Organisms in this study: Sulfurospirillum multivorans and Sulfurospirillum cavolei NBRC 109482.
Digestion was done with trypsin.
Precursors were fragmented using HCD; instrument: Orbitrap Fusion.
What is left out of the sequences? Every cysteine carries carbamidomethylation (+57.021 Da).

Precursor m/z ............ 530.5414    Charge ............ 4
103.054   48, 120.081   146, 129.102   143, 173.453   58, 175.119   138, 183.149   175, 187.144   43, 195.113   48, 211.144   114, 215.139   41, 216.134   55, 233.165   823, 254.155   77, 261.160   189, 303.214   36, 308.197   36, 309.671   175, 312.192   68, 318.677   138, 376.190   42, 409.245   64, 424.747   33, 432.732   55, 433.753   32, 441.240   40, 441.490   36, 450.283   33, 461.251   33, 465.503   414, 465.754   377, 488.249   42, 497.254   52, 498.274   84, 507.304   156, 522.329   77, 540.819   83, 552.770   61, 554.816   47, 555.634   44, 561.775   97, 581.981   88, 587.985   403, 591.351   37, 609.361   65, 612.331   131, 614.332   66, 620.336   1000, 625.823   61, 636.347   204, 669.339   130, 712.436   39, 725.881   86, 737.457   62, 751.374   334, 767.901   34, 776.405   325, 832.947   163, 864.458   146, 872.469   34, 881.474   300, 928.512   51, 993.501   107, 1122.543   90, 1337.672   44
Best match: FLPPLTISKEEIDEGFKR
Confidence: 0.99
Next best: none
Modifications: none | Chemical formula: C98H155N23O29 | Mass error: +0.2 ppm | Intensity explained: 87% | Protein: Acetylornithine aminotransferase (argD, A0AA86AKJ2) | Protein positions: 369-386 | Organism: Sulfurospirillum multivorans | Order not shown by the fragments: F1-L2
Peak identities:
imm. F 120.081
y1 175.119
LP-CO internal 183.149
LT-CO internal 187.144
PP internal 195.113
LP internal 211.144
LT internal 215.139
SK internal 216.134
a2 233.165
y4^2+ 254.155
b2 261.160
y2 303.214
LPP internal 308.197
y5-H2O^2+ 309.671
PLT internal 312.192
y5^2+ 318.677
y6^2+ 376.190
PPLT internal 409.245
y7^2+ 432.732
y15^4+ 441.240
y15^4+ isotope 441.490
y3 450.283
y16^4+ 465.503
y16^4+ isotope 465.754
y8-H2O^2+ 488.249
y8^2+ 497.254
y4 507.304
PPLTI internal 522.329
y9-H2O^2+ 552.770
y14^3+ 555.634
y9^2+ 561.775
y15^3+ 587.985
PPLTIS internal 609.361
y16^3+ 620.336
y10^2+ 625.823
y5 636.347
y11^2+ 669.339
y12^2+ 725.881
y6 751.374
y13^2+ 776.405
y14^2+ 832.947
y7 864.458
y15-H2O^2+ 872.469
y15^2+ 881.474
y8 993.501
y9 1122.543
y11 1337.672